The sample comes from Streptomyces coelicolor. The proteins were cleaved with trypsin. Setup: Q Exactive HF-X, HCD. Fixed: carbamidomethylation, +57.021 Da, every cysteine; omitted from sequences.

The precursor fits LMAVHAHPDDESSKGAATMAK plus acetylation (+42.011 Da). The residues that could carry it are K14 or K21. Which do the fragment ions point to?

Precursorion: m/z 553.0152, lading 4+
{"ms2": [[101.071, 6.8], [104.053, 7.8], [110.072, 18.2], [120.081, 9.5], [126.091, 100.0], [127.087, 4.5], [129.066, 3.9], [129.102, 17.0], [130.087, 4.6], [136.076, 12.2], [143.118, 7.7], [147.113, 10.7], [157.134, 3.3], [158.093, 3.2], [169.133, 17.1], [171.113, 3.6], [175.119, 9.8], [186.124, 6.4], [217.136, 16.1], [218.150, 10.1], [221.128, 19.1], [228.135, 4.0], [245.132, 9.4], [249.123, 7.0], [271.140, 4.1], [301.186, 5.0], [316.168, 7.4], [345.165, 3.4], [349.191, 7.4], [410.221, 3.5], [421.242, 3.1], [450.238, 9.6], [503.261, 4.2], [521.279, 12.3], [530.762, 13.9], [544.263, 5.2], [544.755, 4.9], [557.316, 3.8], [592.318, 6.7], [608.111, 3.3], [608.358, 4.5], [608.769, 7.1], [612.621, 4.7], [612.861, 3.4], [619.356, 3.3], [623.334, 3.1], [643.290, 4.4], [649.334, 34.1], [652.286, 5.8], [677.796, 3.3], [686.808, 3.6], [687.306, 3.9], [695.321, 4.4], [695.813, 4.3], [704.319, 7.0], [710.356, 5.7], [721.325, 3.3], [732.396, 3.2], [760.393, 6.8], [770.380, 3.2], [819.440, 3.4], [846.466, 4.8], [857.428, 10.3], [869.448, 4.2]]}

A modification at K14 accounts for y1 at 147.113, y5 at 521.279 and y7 at 649.334, whereas one at K21 does not. The modification is on K14: LMAVHAHPDDESSK(ac)GAATMAK.

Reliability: near certain
Peaks accounted for: Imm-M = 104.053 | Imm-H = 110.072 | Imm-K(ac)-NH3 = 126.091 | y1-H2O = 129.102 | y1-NH3 = 130.087 | Imm-K(ac) = 143.118 | y1 = 147.113 | a2 = 217.136 | y2 = 218.150 | b2 = 245.132 | b3 = 316.168 | y3 = 349.191 | y8++ = 410.221 | y4 = 450.238 | y5-H2O = 503.261 | y5 = 521.279 | y6 = 592.318 | b11++ = 608.769 | b6 = 623.334 | b12-H2O++ = 643.290 | y7 = 649.334 | b12++ = 652.286 | b13-H2O++ = 686.808 | b13-H2O++ isotope = 687.306 | b13++ = 695.813 | a7 = 732.396 | b7 = 760.393 | y8 = 819.440